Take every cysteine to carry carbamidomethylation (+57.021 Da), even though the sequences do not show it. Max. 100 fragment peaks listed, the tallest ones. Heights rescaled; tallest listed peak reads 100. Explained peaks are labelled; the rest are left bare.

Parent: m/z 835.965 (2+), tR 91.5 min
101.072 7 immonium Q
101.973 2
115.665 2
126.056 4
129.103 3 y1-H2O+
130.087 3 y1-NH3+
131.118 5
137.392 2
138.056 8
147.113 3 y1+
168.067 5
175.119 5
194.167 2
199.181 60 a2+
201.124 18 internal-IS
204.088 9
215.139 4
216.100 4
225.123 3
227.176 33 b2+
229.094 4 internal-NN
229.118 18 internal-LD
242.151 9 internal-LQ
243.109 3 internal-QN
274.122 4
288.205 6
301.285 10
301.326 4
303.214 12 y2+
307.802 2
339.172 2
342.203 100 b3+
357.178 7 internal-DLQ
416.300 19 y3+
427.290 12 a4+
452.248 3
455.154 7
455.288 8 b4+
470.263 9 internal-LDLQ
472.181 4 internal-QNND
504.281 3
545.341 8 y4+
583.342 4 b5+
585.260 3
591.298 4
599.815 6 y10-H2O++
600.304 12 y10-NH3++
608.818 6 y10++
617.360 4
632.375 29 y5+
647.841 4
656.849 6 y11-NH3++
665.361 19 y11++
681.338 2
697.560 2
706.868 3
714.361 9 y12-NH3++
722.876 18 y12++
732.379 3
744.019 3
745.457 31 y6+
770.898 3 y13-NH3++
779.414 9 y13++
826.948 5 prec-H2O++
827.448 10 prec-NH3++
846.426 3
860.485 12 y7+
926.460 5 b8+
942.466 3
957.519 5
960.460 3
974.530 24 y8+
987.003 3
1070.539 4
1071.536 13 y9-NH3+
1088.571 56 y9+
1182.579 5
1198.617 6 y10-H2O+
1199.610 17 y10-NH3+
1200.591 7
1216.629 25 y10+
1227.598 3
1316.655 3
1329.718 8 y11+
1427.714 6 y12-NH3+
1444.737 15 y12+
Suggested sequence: LLDLQNNDISELRK, very high
Mods: none
Formula: C71H123N21O25
Calculated mass: 1669.8999 Da
Intensity explained: 81%
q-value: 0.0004
Source protein: Biglycan (BGN, P21810)
Residues: 94-107
Protein's organism: Homo sapiens
Precursor neutral mass: 1669.915 Da
Peptide ends: one end was not made by the enzyme
Stretches of unproven order: none

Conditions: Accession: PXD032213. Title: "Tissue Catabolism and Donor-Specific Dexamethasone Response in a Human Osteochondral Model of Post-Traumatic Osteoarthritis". The sample was prepared from Homo sapiens. Recorded for this sample: material: articular cartilage; clinical group: normal (Collins grade 0-1); treatment: no treatment; time: 21 days culture; medium: low-glucose phenol red-free DMEM. Digested with trypsin. Which instrument and fragmentation? Q Exactive HF-X and HCD.